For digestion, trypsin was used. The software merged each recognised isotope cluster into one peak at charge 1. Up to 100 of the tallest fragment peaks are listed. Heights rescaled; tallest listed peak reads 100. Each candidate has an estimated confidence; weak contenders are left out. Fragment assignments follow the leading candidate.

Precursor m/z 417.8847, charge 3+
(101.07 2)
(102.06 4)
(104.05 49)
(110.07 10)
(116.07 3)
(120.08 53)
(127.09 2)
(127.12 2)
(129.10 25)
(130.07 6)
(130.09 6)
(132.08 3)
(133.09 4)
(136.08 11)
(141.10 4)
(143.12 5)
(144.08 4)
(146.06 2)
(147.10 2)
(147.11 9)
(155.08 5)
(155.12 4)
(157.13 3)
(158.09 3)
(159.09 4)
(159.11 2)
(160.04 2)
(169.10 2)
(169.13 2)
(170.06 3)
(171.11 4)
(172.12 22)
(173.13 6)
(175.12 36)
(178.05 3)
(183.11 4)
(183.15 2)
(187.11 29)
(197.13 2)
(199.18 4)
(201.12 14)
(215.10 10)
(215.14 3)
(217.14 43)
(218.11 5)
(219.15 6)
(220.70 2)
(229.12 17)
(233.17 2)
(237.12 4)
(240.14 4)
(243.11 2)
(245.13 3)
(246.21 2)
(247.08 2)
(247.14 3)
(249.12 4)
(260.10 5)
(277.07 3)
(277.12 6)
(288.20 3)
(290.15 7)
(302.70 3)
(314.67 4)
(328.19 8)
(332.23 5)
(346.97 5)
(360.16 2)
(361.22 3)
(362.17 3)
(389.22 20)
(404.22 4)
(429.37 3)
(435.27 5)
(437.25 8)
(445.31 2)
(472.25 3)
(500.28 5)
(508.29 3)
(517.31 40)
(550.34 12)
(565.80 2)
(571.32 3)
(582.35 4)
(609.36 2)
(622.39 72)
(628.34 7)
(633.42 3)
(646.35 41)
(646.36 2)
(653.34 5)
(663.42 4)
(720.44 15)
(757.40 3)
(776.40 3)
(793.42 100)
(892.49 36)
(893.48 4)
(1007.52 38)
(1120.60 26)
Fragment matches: 175.12 (y1 +R) | 290.15 (y2 +D) | 389.22 (y3 +V) | 517.31 (y4 +K) | 646.35 (y5 +E) | 793.42 (y6 +F) | 892.49 (y7 +V) | 1007.52 (y8 +D) | 1120.60 (y9 +L) | 245.13 (b2 +ML) | 360.16 (b3 +D) | 158.09 (y1-NH3) | 500.28 (y4-NH3) | 314.67 (y5-H2O²⁺) | 776.40 (y6-NH3) | 217.14 (a2) | 187.11 (int(DV-CO)) | 201.12 (int(LD-CO)) | 215.10 (int(DV)) | 219.15 (int(VF-CO)) | 229.12 (int(LD)) | 247.14 (int(VF)) | 249.12 (int(FE-CO)) | 277.12 (int(FE)) | 328.19 (int(LDV)) | 362.17 (int(DVF)) | 102.06 (immonium E) | 104.05 (immonium M) | 120.08 (immonium F)
Putative peptide: MLDVFEKVDR
How sure: 99%
Modifications: none
Calculated monoisotopic mass: 1250.6329 Da
Precursor error: -0.5 ppm
Backbone bonds with an ion: 9 of 9
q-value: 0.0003
Measured neutral mass: 1250.632 Da
Order not shown by the fragments: none